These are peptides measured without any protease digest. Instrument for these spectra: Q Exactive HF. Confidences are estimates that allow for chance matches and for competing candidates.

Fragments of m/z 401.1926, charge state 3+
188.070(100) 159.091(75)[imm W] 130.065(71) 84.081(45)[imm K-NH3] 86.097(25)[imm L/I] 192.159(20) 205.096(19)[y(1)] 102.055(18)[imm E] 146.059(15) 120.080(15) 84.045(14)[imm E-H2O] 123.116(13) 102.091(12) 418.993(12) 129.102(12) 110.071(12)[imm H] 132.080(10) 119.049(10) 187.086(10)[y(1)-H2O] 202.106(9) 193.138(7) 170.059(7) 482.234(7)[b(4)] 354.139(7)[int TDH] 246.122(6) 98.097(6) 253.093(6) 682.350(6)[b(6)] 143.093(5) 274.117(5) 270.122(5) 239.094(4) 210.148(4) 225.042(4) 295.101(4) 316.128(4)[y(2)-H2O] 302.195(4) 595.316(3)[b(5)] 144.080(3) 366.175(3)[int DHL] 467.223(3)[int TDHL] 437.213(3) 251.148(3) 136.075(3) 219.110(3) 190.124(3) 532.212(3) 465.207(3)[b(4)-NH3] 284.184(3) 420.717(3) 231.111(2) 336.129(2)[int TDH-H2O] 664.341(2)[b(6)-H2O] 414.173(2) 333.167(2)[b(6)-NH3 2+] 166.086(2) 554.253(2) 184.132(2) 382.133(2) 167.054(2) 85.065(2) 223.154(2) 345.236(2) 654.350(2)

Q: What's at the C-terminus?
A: Tryptophan [W].

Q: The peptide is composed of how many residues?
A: Residue count: 9.

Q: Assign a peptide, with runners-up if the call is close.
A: KTDHLSWEW
Probability correct: 0.99
Alternatives: none close

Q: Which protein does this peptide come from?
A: Rho GDP-dissociation inhibitor 1 (ARHGDIA, P52565), residues 186 to 194.

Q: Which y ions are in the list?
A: y1.